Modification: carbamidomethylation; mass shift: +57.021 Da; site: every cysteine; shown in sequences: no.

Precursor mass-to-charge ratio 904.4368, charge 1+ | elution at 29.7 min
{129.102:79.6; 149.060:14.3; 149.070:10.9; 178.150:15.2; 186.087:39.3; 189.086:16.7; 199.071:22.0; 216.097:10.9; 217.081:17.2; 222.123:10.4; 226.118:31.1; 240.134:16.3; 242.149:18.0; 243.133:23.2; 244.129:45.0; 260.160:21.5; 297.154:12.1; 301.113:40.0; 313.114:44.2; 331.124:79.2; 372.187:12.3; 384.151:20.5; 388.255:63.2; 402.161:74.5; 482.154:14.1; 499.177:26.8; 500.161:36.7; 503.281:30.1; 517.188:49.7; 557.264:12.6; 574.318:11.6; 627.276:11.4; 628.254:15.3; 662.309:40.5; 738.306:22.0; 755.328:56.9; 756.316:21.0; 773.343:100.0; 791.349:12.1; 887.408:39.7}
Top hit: DTNADKQL
Confidence: confident
Modified residues: none | Monoisotopic mass: 903.4298 Da | Precursor mass error: -0.3 ppm | Intensity explained: 69% | Bonds covered: 6 of 7 | From protein: Protein S100-A9 (S100A9, P06702) | Species: Homo sapiens | Neutral mass: 903.430 Da | Order not fixed by the main ion series: D1-T2
Fragment assignments: y2+ at 260.160, y3+ at 388.255, y4+ at 503.281, y5+ at 574.318, b2+ at 217.081, b3+ at 331.124, b4+ at 402.161, b5+ at 517.188, b7+ at 773.343, y2-H2O+ at 242.149, b4-H2O+ at 384.151, b5-H2O+ at 499.177, b5-NH3+ at 500.161, b6-H2O+ at 627.276, b6-NH3+ at 628.254, b7-H2O+ at 755.328, b7-NH3+ at 756.316, a2+ at 189.086, prec-NH3+ at 887.408, int. NA at 186.087, int. TN at 216.097, int. DK at 244.129, int. NAD at 301.113, int. DKQ at 372.187

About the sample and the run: The biological source of the sample is Homo sapiens. Sample details: strain: Jurkat; material: cells; health: T-cell acute lymphoblastic leukemia; treatment: lysis with Triton X-100; dose: 0.113% (w/v); detergent concentration: high relative to critical micelle concentration; extract: HLA class I immunoprecipitation (W6/32); fraction: pooled even fractions. The spectra come from peptides that were not subjected to protease digestion. Spectra from Orbitrap Fusion Lumos.